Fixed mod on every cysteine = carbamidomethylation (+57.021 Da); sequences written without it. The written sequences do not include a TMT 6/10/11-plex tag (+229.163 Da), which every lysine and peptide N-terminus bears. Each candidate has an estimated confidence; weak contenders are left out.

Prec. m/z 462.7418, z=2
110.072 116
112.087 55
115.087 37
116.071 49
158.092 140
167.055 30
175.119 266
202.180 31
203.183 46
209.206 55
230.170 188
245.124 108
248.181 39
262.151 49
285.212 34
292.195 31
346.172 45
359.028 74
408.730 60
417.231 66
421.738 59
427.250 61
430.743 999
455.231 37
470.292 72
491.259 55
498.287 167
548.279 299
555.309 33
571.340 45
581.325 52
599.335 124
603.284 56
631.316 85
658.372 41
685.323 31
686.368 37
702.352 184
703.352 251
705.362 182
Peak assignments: {"175.12": "y1+ +R", "262.15": "y2+ +S", "491.26": "y5+ +GAT", "548.28": "y6+ +G", "158.09": "y1-NH3+", "245.12": "y2-NH3+", "346.17": "y3-NH3+", "427.25": "b3-CH4SO+", "498.29": "b4-CH4SO+", "599.34": "b5-CH4SO+", "686.37": "b6-CH4SO+", "430.74": "parent-CH4SO++", "112.09": "immonium R-NH3", "230.17": "tag ion"}
Ranked matches:
#1 M(ox)GGATSR | 0.99
PTMs: oxidation on M1; Monoisotopic mass: 923.4698 Da; Error: -0.8 ppm; Share of listed intensity explained: 59%; Species: Homo sapiens; Precursor neutral mass: 923.469 Da

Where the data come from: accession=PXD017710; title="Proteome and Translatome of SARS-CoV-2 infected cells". The sample originates from Homo sapiens. The sample: run type: fraction series; material: cells; fraction: 4. The protease here was trypsin. Spectra from Q Exactive HF, fragmentation method HCD.